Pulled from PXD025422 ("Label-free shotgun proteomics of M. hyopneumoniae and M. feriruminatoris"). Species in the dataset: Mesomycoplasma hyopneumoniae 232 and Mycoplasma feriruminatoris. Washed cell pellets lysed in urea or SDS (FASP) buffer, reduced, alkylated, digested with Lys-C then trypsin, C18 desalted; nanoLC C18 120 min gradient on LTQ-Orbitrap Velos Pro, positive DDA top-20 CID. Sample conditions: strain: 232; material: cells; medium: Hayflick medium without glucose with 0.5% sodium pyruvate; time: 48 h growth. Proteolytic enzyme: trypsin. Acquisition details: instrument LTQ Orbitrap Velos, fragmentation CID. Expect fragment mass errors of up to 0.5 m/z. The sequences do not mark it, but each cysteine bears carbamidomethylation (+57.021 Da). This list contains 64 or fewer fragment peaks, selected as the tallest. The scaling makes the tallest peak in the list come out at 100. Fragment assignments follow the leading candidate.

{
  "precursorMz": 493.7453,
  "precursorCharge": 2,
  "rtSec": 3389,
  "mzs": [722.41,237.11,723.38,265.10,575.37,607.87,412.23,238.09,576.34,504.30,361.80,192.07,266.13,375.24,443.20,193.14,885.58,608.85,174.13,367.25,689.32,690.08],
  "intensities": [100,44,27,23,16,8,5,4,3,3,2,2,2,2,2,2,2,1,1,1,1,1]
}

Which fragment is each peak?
{"375.24": "y3 +IDK", "504.30": "y4 +E", "575.37": "y5 +A", "722.41": "y6 +F", "361.80": "y6++", "265.10": "b2 +TY", "412.23": "b3 +F", "237.11": "a2", "576.34": "y5 iso1", "723.38": "y6 iso1"}

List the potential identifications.
#1 TYFAEIDK (confidence 0.99)

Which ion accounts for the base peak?
m/z 722.41 represents y6, namely the last 6 residues (FAEIDK), charge 1+.

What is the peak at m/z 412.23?
What appears at m/z 412.23 is b3, namely the first 3 residues (TYF), charge 1+.

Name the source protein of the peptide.
P146 adhesin like-protein, p97 paralog (p146, Q5ZZM3, Mesomycoplasma hyopneumoniae), residues 351 to 358.

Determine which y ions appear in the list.
y3, y4, y5 and y6.